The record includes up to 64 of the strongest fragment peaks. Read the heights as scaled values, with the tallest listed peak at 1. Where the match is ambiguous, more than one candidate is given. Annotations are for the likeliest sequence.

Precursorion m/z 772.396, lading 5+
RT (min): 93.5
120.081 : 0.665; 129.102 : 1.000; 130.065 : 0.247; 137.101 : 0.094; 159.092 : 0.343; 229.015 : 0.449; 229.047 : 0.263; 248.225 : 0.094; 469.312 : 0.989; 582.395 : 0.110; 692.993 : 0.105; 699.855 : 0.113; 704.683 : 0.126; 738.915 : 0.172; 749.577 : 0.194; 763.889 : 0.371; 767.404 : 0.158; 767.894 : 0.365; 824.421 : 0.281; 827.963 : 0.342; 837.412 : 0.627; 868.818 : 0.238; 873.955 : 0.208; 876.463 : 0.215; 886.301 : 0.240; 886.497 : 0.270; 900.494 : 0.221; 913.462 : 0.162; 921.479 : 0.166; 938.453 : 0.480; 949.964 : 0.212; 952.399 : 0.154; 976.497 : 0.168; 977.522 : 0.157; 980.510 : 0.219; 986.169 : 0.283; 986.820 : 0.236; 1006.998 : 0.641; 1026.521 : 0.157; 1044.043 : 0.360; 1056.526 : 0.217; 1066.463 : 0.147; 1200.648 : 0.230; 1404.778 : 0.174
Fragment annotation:
m/z 469.312: y(4)
m/z 582.395: y(5) +L
m/z 1200.648: y(10)
m/z 1404.778: y(12) +GF
m/z 767.404: y(13)(2+) +E
m/z 824.421: y(14)(2+) +N
m/z 873.955: y(15)(2+) +V
m/z 980.510: y(17)(2+) +NV
m/z 763.889: b(15)(2+)
m/z 837.412: b(16)(2+) +F
m/z 921.479: b(18)(2+) +PA
m/z 949.964: b(19)(2+) +G
m/z 1006.998: b(20)(2+) +N
m/z 1056.526: b(21)(2+) +V
m/z 704.683: b(21)(3+)
m/z 129.102: y(1)-H2O
m/z 120.081: imm(F)
Matches:
1. KASASDGSSFVVARYFPAGNVVNEGFFEENVLPPKK | 0.90
Mods: none | Elemental formula: C176H265N45O53 | Monoisotopic mass: 3856.9424 Da | Intensity explained: 50% | Backbone bonds with an ion: 12 of 35 | Protein match: Golgi-associated plant pathogenesis-related protein 1 (GLIPR2, Q9H4G4) | Position in protein: 119-154 | Order taken from the database: K1-Y15, P17-A18, G25-F26, F27-V31, P33-K36

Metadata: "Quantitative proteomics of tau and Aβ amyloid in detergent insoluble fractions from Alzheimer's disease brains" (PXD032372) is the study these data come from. Sample origin: Homo sapiens. Experimental condition: material: frontal cortex; clinical group: Alzheimer's disease. Peptides were produced with Lys-N as the protease. Recorded with HCD fragmentation (instrument: Orbitrap Eclipse).